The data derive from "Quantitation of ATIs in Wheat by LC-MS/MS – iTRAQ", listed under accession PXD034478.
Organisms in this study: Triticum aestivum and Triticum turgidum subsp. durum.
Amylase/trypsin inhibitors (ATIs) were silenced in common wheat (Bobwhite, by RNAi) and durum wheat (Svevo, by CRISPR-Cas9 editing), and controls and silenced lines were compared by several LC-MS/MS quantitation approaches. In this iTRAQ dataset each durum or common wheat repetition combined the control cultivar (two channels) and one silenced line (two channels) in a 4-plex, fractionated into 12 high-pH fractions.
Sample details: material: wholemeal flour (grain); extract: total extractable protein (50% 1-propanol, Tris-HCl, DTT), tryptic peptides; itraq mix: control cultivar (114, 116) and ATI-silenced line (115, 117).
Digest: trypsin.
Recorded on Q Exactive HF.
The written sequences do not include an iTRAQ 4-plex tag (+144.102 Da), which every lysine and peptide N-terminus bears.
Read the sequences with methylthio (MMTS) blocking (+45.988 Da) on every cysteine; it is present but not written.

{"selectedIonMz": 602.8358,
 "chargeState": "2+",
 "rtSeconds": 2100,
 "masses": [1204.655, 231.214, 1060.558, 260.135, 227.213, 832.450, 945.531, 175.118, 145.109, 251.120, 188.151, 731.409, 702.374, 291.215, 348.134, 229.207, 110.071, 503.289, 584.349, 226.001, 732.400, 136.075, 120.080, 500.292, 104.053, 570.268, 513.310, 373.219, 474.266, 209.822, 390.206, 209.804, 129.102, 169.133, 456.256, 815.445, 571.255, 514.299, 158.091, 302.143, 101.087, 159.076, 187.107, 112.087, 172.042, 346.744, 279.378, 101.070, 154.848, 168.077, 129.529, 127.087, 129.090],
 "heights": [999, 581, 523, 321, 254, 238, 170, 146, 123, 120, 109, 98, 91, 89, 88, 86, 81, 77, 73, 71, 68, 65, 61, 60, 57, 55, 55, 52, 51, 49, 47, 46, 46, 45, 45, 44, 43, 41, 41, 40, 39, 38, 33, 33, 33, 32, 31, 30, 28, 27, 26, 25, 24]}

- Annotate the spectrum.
  - parent, 1204.655
- b1, 260.135
- y8, 832.450
- y9, 945.531
- y1, 175.118
- whole tag, 145.109
- y7, 731.409
- b5, 702.374
- y5, 503.289
- y6-H2O, 584.349
- b2, 373.219
- b3, 474.266
- y4, 390.206
- b3-H2O, 456.256
- y1-NH3, 158.091
- y3-NH3, 302.143
- Imm-R-NH3, 112.087

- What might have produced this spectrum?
  DITEVIASGR (near certain, 99%)

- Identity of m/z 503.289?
  The ion y5 gives the peak at m/z 503.289; it corresponds to the last 5 residues (IASGR), charge 1+.

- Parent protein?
  Uncharacterized protein (TRITD_1Av1G172660, A0A9R0QAA4, Triticum turgidum), residues 50 to 59; the same sequence is also encoded elsewhere (other genes: 4).

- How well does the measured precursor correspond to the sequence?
  Since the calculated m/z is 602.8363, the error works out to -0.9 ppm.

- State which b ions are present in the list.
  b1, b2, b3 and b5.